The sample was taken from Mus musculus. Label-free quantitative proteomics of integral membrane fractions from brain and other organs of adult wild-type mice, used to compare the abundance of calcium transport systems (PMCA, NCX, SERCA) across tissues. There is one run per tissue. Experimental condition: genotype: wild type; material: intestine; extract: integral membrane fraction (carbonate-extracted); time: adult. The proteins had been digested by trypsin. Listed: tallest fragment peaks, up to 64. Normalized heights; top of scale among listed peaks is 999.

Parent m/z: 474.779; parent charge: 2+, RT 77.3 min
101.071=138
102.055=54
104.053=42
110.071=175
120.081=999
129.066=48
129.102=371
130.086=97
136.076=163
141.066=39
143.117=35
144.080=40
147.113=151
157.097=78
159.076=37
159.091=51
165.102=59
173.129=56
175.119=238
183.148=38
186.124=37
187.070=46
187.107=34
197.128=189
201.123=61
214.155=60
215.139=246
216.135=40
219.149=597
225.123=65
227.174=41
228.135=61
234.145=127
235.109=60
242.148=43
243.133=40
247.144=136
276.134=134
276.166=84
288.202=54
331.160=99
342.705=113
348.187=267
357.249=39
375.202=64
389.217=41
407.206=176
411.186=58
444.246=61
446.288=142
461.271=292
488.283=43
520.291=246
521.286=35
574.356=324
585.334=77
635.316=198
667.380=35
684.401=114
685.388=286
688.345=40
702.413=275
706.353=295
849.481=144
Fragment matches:
y1 +K: 147.11
y2 +S: 234.15
y3 +N: 348.19
y4 +L: 461.27
y5 +I: 574.36
y6 +Q: 702.41
y7 +F: 849.48
b2 +VF: 247.14
b3 +Q: 375.20
b4 +I: 488.28
y1-H2O: 129.10
y1-NH3: 130.09
y2-H2O: 216.14
y3-NH3: 331.16
y4-NH3: 444.25
y6-H2O: 684.40
y6-NH3: 685.39
y6-H2O++: 342.71
a2: 219.15
int(QI-CO): 214.16
int(IL): 227.17
int(LN): 228.14
int(QI): 242.15
int(FQ): 276.13
int(FQI): 389.22
imm Q: 101.07
imm F: 120.08
Best match: VFQILNSK, 99%
Calculated mass: 947.5440 Da
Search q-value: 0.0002
Residues the ladder does not order: none